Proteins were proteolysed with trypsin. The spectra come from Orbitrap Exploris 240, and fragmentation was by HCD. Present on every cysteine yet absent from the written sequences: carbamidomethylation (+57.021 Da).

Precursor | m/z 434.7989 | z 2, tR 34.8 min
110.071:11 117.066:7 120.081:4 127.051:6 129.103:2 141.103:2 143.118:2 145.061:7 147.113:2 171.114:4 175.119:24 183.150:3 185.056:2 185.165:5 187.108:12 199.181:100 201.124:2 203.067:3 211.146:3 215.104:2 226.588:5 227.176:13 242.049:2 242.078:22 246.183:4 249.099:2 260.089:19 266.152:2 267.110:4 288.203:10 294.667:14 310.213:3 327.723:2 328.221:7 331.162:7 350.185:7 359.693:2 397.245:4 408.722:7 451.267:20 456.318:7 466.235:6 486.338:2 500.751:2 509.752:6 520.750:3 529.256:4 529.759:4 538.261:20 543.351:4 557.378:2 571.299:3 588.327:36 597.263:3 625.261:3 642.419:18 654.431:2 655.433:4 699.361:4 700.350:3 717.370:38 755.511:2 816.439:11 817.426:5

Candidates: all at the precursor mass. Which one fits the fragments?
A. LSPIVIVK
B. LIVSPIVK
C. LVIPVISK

B

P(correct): 0.99
Annotation:
m/z 129.103: y1-H2O
m/z 147.113: y1
m/z 199.181: a2
m/z 227.176: b2
m/z 246.183: y2
m/z 310.213: internal PIV
m/z 397.245: internal IVSP
m/z 456.318: y4
m/z 543.351: y5
m/z 642.419: y6
m/z 755.511: y7
Likely also present: LIGSDVEHYIR (3+, m/z 434.57): y1 175.119, y2 288.203, y3 451.267, y4 588.327, y5 717.370, y6 816.439